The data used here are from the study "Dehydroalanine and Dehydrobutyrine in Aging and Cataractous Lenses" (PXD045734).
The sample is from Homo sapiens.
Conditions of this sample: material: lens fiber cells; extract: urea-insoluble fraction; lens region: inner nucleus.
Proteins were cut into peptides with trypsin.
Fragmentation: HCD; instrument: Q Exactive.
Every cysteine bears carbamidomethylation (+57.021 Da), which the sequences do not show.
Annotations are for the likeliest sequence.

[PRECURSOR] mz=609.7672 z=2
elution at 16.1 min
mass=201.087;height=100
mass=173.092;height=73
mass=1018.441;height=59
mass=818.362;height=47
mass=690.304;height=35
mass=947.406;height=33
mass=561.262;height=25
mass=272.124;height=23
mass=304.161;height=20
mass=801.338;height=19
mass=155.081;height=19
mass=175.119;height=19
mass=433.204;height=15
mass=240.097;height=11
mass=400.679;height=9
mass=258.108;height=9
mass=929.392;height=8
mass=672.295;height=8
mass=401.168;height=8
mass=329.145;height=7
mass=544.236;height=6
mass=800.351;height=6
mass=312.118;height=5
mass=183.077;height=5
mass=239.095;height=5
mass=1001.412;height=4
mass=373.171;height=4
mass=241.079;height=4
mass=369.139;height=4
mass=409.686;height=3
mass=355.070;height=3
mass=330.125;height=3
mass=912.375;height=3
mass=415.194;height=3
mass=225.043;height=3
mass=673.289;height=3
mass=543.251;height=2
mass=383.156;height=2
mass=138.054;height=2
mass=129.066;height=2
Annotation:
| m/z | ion |
|---|---|
| 175.12 | y1 |
| 304.16 | y2 |
| 433.20 | y3 |
| 561.26 | y5 |
| 947.41 | y9 |
| 1018.44 | y10 |
| 201.09 | b2 |
| 272.12 | b3 |
| 415.19 | y3-H2O |
| 543.25 | y5-H2O |
| 544.24 | y5-NH3 |
| 929.39 | y9-H2O |
| 1001.41 | y10-NH3 |
| 183.08 | b2-H2O |
| 173.09 | a2 |
| 129.07 | GA internal |
| 155.08 | PG internal |
| 240.10 | GAE-H2O internal |
| 258.11 | GAE internal |
Peptide: AEASSDPGAEER
Est. probability: 99%
Mods: none
Chemical formula: C47H75N15O23
Theoretical neutral mass: 1217.5160 Da
Bonds covered: 6 of 11
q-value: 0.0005
Source protein: Lymphocyte-specific protein 1 (LSP1, P33241)
Residues: 2-13
Protein's organism: Homo sapiens
Residues the ladder does not order: A1-E2, S4-P7, G8-A9